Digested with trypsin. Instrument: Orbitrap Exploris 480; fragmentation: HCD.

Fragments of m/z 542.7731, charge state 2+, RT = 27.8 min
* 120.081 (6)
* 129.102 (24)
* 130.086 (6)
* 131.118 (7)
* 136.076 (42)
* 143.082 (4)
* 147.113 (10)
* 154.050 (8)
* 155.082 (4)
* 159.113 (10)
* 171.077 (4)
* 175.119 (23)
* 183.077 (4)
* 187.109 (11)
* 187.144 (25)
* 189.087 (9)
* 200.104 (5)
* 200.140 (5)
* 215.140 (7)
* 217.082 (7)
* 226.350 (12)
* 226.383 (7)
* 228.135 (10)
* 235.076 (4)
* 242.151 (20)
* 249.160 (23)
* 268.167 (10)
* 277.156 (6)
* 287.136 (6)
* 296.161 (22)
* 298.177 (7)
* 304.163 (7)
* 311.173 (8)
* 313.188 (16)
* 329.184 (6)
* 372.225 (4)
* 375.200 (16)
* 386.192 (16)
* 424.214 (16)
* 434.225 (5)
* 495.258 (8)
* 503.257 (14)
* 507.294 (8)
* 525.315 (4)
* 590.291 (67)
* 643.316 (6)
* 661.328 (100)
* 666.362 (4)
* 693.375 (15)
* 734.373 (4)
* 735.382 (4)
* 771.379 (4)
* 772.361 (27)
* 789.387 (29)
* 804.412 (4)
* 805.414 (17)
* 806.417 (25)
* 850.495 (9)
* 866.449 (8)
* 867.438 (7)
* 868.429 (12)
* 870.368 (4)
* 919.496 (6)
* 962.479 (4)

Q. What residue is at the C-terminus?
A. R = arginine.

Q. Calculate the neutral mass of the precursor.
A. Computed: 1083.532 Da. Method: (m/z − 1.00728) × 2.

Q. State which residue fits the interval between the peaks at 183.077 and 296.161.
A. The observed gap, 113.084, agrees with the residue mass of leucine or isoleucine (L/I), 113.084.

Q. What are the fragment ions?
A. y1 at 175.119 | y2 at 304.163 | y3 at 375.200 | y4 at 503.257 | y5 at 590.291 | y6 at 661.328 | y7 at 789.387 | b2 at 183.077 | b3 at 296.161 | b5 at 495.258 | y2-NH3 at 287.136 | y6-H2O at 643.316 | y7-H2O at 771.379 | y7-NH3 at 772.361 | y7-H2O++ at 386.192 | a2 at 155.082 | a3 at 268.167 | internal QA at 200.104 | internal LQ at 242.151 | internal ALQ at 313.188

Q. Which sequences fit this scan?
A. [-17.0265]-QALQASQAER
ID confidence: confident

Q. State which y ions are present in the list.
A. y1, y2, y3, y4, y5, y6 and y7.

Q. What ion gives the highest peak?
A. The signal at m/z 661.328 is annotated y6: the last 6 residues (ASQAER), charge 1+.